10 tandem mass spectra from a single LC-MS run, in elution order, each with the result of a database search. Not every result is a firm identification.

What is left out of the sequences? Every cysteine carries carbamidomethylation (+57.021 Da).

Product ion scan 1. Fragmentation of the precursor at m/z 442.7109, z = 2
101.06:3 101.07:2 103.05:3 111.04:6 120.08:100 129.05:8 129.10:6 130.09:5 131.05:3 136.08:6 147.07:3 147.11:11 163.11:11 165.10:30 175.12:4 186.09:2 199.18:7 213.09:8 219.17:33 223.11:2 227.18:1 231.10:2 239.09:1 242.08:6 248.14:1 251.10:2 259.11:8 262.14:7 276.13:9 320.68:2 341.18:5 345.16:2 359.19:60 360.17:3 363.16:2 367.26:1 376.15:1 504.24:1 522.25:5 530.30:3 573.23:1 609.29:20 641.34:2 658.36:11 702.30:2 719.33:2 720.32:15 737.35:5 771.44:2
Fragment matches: 147.11 -> y1; 262.14 -> y2; 359.19 -> y3; 522.25 -> y4; 609.29 -> y5; 737.35 -> y6; 276.13 -> b2; 363.16 -> b3; 129.10 -> y1-H2O; 130.09 -> y1-NH3; 341.18 -> y3-H2O; 504.24 -> y4-H2O; 719.33 -> y6-H2O; 720.32 -> y6-NH3; 360.17 -> y6-H2O(2+); 259.11 -> b2-NH3; 345.16 -> b3-H2O; 248.14 -> a2; 213.09 -> int(PD); 223.11 -> int(SY-CO); 251.10 -> int(SY); 376.15 -> int(YPD); 101.07 -> Imm-Q; 120.08 -> Imm-F; 136.08 -> Imm-Y
Proposed peptide: FQSYPDK
Estimated confidence: good, 95%
Precursor mass error: -0.4 ppm
Matched intensity: 67%
Species: Dictyostelium discoideum
Precursor neutral mass: 883.407 Da

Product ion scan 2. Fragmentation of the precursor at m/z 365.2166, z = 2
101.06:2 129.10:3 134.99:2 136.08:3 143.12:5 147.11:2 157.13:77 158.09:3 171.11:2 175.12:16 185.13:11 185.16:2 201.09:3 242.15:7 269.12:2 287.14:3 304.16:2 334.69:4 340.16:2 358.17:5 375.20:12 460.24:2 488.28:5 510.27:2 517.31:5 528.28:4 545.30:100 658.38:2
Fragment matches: 175.12 -> y1; 304.16 -> y2; 375.20 -> y3; 488.28 -> y4; 545.30 -> y5; 658.38 -> y6; 185.13 -> b2; 242.15 -> b3; 158.09 -> y1-NH3; 287.14 -> y2-NH3; 358.17 -> y3-NH3; 528.28 -> y5-NH3; 157.13 -> a2; 143.12 -> int(IG-CO); 171.11 -> int(IG); 201.09 -> int(AE)
Proposed peptide: AIGIAER
Estimated confidence: firm, 98%
Precursor mass error: +0.8 ppm
Matched intensity: 89%
Species: Dictyostelium discoideum
Precursor neutral mass: 728.419 Da

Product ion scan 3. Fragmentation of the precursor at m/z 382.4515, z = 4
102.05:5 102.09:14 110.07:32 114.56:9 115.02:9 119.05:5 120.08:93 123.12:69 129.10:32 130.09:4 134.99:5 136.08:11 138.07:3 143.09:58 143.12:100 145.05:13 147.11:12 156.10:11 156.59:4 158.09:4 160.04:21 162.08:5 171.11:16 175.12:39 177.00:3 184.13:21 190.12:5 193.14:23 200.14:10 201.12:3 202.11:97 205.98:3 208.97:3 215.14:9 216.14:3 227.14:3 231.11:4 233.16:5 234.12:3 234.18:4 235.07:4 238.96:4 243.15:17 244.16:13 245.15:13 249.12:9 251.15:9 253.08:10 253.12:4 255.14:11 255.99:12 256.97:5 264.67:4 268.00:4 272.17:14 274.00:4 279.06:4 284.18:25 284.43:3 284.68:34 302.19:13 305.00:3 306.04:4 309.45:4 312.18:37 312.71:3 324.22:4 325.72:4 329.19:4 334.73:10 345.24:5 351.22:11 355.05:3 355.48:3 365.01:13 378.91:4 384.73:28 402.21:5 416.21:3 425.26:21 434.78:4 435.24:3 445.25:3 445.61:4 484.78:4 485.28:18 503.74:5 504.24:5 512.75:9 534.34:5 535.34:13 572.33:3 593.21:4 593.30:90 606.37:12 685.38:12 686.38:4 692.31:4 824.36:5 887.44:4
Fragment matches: 175.12 -> y1; 312.18 -> y2; 156.59 -> y2(2+); 425.26 -> y3; 572.33 -> y4; 686.38 -> y5; 887.44 -> y7; 512.75 -> y8(2+); 158.09 -> y1-NH3; 503.74 -> y8-H2O(2+); 504.24 -> y8-NH3(2+); 215.14 -> a2; 102.05 -> Imm-E; 110.07 -> Imm-H; 120.08 -> Imm-F
Proposed peptide: IEFIHSNNFIHR
Estimated confidence: good, 85%
Precursor mass error: -1.4 ppm
Matched intensity: 20%
Species: Dictyostelium discoideum
Precursor neutral mass: 1525.777 Da

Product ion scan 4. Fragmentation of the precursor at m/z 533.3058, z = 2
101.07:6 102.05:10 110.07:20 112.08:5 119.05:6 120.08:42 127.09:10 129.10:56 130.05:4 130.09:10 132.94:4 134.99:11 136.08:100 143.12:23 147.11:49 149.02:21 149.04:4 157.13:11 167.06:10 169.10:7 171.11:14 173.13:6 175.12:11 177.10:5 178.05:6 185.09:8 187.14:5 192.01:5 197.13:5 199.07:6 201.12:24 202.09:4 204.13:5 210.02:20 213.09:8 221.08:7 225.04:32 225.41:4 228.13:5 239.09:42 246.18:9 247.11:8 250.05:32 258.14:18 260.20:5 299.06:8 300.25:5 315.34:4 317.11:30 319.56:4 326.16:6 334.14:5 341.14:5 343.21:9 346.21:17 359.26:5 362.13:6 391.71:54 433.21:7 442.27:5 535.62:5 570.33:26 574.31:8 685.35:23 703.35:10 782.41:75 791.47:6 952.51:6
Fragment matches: 175.12 -> y1; 343.21 -> y3; 442.27 -> y4; 570.33 -> y5; 685.35 -> y6; 782.41 -> y7; 391.71 -> y7(2+); 952.51 -> y9; 171.11 -> b2; 143.12 -> a2; 341.14 -> int(PDQ); 101.07 -> Imm-Q
Proposed peptide: LGLPDQVAPR
Estimated confidence: firm, 99%
Precursor mass error: -0.7 ppm
Matched intensity: 25%
Species: Dictyostelium discoideum
Precursor neutral mass: 1064.597 Da

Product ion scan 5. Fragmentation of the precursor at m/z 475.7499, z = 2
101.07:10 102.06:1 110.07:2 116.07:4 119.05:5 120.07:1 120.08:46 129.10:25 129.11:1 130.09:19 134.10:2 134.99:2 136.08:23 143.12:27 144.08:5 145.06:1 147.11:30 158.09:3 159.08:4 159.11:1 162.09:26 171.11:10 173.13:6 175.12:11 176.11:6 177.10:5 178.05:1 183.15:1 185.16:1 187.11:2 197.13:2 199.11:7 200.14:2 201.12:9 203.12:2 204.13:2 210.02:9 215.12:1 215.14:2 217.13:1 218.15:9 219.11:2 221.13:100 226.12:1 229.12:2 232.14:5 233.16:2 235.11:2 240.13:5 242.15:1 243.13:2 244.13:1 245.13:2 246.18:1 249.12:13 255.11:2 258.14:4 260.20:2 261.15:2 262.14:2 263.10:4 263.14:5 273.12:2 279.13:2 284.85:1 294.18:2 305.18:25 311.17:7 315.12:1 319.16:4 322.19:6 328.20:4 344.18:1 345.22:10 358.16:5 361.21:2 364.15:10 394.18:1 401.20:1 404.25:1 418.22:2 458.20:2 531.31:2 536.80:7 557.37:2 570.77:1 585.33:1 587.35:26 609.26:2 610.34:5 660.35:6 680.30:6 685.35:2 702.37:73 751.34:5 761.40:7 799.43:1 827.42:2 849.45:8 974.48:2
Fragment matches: 175.12 -> y1; 232.14 -> y2; 345.22 -> y3; 587.35 -> y5; 294.18 -> y5(2+); 702.37 -> y6; 849.45 -> y7; 249.12 -> b2; 364.15 -> b3; 158.09 -> y1-NH3; 215.12 -> y2-NH3; 328.20 -> y3-NH3; 685.35 -> y6-NH3; 221.13 -> a2; 143.12 -> int(LG-CO); 171.11 -> int(LG); 201.12 -> int(DI-CO); 215.14 -> int(IE-CO); 229.12 -> int(DI); 235.11 -> int(FD-CO); 243.13 -> int(IE); 263.10 -> int(FD); 358.16 -> int(DIE); 102.06 -> Imm-E; 120.08 -> Imm-F
Proposed peptide: TFDIELGR
Estimated confidence: good, 90%
Precursor mass error: -1.7 ppm
Matched intensity: 52%
Species: Dictyostelium discoideum
Precursor neutral mass: 949.485 Da

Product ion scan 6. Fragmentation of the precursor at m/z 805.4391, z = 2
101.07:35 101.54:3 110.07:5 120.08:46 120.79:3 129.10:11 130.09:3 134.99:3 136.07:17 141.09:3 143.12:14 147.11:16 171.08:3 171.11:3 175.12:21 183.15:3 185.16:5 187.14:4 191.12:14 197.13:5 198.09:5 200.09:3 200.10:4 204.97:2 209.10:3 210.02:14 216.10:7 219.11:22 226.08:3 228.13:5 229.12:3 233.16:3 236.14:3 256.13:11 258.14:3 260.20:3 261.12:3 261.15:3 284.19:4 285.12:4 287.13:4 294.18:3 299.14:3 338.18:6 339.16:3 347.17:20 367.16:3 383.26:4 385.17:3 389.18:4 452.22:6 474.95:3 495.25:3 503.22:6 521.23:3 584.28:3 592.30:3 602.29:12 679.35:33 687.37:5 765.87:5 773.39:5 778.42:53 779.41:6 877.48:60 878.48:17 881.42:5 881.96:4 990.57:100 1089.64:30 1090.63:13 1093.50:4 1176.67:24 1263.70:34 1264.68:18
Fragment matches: 175.12 -> y1; 338.18 -> y2; 452.22 -> y3; 679.35 -> y5; 778.42 -> y6; 877.48 -> y7; 990.57 -> y8; 1089.64 -> y9; 1176.67 -> y10; 1263.70 -> y11; 219.11 -> b2; 347.17 -> b3; 521.23 -> b5; 687.37 -> y12-H2O(2+); 503.22 -> b5-H2O; 602.29 -> b6-H2O; 191.12 -> a2; 198.09 -> int(QS-H2O); 200.10 -> int(AQ); 216.10 -> int(QS); 228.13 -> int(NI); 287.13 -> int(AQS); 101.07 -> Imm-Q; 120.08 -> Imm-F; 136.07 -> Imm-Y
Proposed peptide: FAQSSVIVVNINYR
Estimated confidence: firm, 99%
Precursor mass error: +0.8 ppm
Matched intensity: 69%
Precursor neutral mass: 1608.864 Da

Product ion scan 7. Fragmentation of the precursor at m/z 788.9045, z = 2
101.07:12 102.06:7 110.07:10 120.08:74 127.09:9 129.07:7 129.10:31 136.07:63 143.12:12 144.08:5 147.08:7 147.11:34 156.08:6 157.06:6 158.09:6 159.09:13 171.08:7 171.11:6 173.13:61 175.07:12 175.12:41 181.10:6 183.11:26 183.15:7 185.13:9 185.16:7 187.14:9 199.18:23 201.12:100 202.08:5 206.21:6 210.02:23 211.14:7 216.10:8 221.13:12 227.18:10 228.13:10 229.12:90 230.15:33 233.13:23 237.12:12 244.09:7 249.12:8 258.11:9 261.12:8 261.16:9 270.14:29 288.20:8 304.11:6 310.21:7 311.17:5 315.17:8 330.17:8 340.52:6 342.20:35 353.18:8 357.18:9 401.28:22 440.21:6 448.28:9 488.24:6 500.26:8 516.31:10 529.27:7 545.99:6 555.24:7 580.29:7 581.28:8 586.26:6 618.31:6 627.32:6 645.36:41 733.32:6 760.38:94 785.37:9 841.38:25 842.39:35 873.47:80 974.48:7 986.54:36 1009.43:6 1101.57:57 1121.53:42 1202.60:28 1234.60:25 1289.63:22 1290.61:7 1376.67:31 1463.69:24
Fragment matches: 175.12 -> y1; 288.20 -> y2; 401.28 -> y3; 516.31 -> y4; 645.36 -> y5; 760.38 -> y6; 873.47 -> y7; 986.54 -> y8; 1101.57 -> y9; 1202.60 -> y10; 1376.67 -> y12; 1463.69 -> y13; 201.12 -> b2; 1289.63 -> b12; 158.09 -> y1-NH3; 183.11 -> b2-H2O; 270.14 -> b3-H2O; 357.18 -> b4-H2O; 173.13 -> a2; 304.11 -> int(STD); 330.17 -> int(TDL); 342.20 -> int(DLI); 102.06 -> Imm-E
Proposed peptide: ISSSTDLIDEDIIR
Estimated confidence: firm, 99%
Precursor mass error: -3.0 ppm
Matched intensity: 46%
Species: Dictyostelium discoideum
Precursor neutral mass: 1575.794 Da

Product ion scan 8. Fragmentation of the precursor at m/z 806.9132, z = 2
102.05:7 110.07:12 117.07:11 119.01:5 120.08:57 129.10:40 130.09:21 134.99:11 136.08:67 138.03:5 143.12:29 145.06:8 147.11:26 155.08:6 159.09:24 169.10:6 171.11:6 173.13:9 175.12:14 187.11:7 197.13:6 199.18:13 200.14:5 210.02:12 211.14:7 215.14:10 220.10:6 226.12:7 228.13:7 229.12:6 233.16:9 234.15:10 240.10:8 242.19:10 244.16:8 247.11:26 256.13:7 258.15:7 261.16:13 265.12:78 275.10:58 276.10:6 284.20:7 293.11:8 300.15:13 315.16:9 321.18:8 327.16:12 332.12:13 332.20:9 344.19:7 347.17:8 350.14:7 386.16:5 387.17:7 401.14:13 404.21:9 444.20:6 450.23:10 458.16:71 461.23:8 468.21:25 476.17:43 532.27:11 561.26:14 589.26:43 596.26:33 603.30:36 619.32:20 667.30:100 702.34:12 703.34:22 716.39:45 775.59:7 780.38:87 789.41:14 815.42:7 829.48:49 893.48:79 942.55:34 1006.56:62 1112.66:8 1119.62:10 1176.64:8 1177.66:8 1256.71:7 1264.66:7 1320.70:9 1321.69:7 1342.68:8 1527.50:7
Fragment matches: 147.11 -> y1; 234.15 -> y2; 321.18 -> y3; 468.21 -> y4; 596.26 -> y5; 667.30 -> y6; 780.38 -> y7; 893.48 -> y8; 1006.56 -> y9; 1119.62 -> y10; 1176.64 -> y11; 1320.70 -> y13; 293.11 -> b2; 350.14 -> b3; 129.10 -> y1-H2O; 130.09 -> y1-NH3; 404.21 -> y4-CH4SO; 532.27 -> y5-CH4SO; 603.30 -> y6-CH4SO; 716.39 -> y7-CH4SO; 942.55 -> y9-CH4SO; 1112.66 -> y11-CH4SO; 1256.71 -> y13-CH4SO; 275.10 -> b2-H2O; 332.12 -> b3-H2O; 476.17 -> b5-H2O; 589.26 -> b6-H2O; 702.34 -> b7-H2O; 815.42 -> b8-H2O; 102.05 -> a1; 265.12 -> a2; 117.07 -> int(GS-CO); 143.12 -> int(GL-CO); 145.06 -> int(GS); 171.11 -> int(GL); 258.15 -> int(SGL); 276.10 -> int(QM[Oxidation]); 284.20 -> int(GLL); 315.16 -> int(GSGL); 136.08 -> Imm-Y
Proposed peptide: EYGSGLLLLAQM[Oxidation]SSK
Estimated confidence: firm, 99%
Precursor mass error: -3.7 ppm
Matched intensity: 63%
Species: Dictyostelium discoideum
Precursor neutral mass: 1611.812 Da

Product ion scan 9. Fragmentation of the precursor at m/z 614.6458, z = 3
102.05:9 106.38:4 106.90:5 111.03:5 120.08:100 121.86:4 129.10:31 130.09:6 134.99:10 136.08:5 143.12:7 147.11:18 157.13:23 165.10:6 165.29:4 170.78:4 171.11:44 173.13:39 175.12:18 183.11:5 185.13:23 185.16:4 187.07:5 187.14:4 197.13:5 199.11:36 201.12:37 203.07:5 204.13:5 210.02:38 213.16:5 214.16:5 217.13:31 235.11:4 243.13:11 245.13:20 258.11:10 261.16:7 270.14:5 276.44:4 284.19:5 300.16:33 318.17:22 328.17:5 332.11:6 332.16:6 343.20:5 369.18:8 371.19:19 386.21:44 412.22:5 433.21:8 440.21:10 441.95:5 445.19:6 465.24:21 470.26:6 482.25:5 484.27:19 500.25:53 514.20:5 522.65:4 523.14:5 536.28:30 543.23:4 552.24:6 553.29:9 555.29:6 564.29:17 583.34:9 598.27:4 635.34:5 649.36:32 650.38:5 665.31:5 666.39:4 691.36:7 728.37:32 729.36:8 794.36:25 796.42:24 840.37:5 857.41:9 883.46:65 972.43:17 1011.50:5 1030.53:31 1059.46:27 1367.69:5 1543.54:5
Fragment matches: 175.12 -> y1; 386.21 -> y3; 500.25 -> y4; 728.37 -> y6; 857.41 -> y7; 972.43 -> y8; 1059.46 -> y9; 185.13 -> b2; 300.16 -> b3; 371.19 -> b4; 484.27 -> b5; 583.34 -> b6; 369.18 -> y3-NH3; 598.27 -> y5-NH3; 840.37 -> y7-NH3; 157.13 -> a2; 343.20 -> a4; 258.11 -> int(ADA); 284.19 -> int(ALV); 332.11 -> int(SDE); 440.21 -> int(IDNP); 445.19 -> int(LSDE); 102.05 -> Imm-E
Proposed peptide: LADALVSLSDEIDNPNR
Estimated confidence: firm, 99%
Precursor mass error: -0.6 ppm
Matched intensity: 30%
Species: Dictyostelium discoideum
Precursor neutral mass: 1840.916 Da

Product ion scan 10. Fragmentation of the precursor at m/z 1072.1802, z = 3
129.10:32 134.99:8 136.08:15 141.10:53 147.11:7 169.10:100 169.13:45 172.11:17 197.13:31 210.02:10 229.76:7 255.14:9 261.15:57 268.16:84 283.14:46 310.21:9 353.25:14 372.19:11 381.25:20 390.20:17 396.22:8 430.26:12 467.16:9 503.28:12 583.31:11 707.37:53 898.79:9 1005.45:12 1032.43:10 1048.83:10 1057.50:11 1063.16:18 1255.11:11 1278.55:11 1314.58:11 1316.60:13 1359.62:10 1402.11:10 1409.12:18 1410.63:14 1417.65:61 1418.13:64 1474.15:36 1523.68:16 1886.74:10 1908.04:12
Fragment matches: nothing assigned
Proposed peptide: no confident match
Precursor neutral mass: 3213.519 Da

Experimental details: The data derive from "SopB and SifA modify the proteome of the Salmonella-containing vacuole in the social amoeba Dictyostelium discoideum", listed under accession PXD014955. The study covers Dictyostelium discoideum and Salmonella enterica subsp. enterica serovar Typhimurium str. 14028S. The study asks how the Salmonella Typhimurium effectors SopB and SifA remodel the Salmonella-containing vacuole in the amoeba Dictyostelium discoideum. Fractions enriched in the vacuoles were isolated from amoebae infected with wild-type, sopB or sifA bacteria and analysed by gel-fractionated shotgun proteomics. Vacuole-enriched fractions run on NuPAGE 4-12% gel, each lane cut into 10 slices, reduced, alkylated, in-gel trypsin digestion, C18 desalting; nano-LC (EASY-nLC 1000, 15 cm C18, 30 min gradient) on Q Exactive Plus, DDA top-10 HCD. The enzyme used for digestion was trypsin. Precursor fragmentation: HCD.